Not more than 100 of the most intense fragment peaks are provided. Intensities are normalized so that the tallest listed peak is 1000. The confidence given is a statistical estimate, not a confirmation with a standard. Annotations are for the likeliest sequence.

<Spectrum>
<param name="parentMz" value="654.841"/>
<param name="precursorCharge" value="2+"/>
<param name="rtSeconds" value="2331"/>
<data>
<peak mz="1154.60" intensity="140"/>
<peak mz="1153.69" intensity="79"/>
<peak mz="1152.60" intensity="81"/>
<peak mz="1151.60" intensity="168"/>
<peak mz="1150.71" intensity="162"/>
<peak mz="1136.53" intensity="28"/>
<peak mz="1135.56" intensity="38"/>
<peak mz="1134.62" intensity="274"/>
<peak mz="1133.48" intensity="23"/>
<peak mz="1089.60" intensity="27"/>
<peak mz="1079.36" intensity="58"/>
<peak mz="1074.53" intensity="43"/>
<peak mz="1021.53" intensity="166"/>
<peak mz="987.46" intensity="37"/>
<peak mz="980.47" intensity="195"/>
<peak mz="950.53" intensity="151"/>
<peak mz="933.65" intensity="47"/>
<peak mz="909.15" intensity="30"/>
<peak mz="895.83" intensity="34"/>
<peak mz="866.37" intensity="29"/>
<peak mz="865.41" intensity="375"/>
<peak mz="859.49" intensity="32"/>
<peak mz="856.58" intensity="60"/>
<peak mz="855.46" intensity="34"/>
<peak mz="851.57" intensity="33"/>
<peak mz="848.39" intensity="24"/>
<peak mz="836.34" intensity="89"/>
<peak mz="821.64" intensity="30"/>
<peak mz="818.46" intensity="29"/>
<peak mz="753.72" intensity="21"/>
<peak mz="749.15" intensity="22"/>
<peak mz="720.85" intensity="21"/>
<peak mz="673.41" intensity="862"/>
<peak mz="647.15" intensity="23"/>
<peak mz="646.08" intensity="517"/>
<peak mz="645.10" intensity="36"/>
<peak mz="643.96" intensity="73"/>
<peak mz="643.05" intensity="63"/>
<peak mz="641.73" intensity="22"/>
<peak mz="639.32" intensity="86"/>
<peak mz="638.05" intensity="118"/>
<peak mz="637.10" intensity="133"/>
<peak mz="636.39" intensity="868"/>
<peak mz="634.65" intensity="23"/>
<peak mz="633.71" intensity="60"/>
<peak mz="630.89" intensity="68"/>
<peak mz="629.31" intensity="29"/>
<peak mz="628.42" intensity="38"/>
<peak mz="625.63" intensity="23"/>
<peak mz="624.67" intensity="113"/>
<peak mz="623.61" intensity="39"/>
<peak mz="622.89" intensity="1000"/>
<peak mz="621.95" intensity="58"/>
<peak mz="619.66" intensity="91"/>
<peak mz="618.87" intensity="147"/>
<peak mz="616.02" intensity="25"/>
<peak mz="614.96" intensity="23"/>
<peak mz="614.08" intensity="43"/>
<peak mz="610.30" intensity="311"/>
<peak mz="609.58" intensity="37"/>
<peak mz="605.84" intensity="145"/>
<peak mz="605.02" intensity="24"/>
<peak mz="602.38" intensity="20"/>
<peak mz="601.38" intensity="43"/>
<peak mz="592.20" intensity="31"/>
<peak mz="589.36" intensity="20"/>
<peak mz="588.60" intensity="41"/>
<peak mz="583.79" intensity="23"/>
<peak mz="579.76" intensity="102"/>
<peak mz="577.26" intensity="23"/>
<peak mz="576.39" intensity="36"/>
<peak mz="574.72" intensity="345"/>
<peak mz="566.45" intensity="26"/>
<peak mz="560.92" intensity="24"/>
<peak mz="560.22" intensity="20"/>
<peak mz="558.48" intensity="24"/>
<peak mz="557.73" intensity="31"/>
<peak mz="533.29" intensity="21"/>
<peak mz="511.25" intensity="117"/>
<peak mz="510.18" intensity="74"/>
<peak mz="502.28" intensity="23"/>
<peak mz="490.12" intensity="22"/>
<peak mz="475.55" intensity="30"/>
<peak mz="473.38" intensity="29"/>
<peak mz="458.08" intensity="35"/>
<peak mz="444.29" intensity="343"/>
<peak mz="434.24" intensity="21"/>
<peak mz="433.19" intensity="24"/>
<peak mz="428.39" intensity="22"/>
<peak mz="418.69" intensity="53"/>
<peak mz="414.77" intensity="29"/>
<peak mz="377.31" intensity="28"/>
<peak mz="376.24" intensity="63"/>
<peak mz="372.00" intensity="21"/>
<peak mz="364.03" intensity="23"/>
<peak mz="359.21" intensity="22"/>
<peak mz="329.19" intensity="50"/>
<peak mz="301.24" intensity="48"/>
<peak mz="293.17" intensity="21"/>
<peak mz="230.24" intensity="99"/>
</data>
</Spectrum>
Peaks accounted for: 359.21 (y3) | 473.38 (y4) | 636.39 (y5) | 865.41 (y7) | 980.47 (y8) | 329.19 (b1) | 444.29 (b2) | 558.48 (b3) | 673.41 (b4) | 836.34 (b5) | 950.53 (b6) | 1021.53 (b7) | 1134.62 (b8) | 848.39 (y7-NH3) | 818.46 (b5-H2O) | 301.24 (a1) | 646.08 (p-H2O(2+)) | 866.37 (y7+i) | 1135.56 (b8+i)
Shortlist: {"(+229.16)-VDNDYNALR": "near certain"}
Elemental formula: C53[13C]4H90N15[15N]O19 | Explained intensity: 43% | Cleavages seen: 8 of 8 | From protein: Unconventional prefoldin RPB5 interactor 1 (URI1, O94763) | Organism: Homo sapiens | Precursor neutral mass: 1307.667 Da | Order not fixed by the main ion series: none

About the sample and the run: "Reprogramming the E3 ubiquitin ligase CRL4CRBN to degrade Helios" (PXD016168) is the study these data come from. Sample organism: Homo sapiens. Experimental condition: run type: fraction series; strain: Jurkat; material: cells; health: T-cell acute lymphoblastic leukemia cell line; time: 4 hours; tmt channels: vehicle (DMSO) x3, ALV1 1 µM, ALV2 1 µM; fraction: 24. The digestion used trypsin. Data were collected with CID fragmentation on Orbitrap Fusion Lumos. Fragment m/z values are accurate only to about 0.5.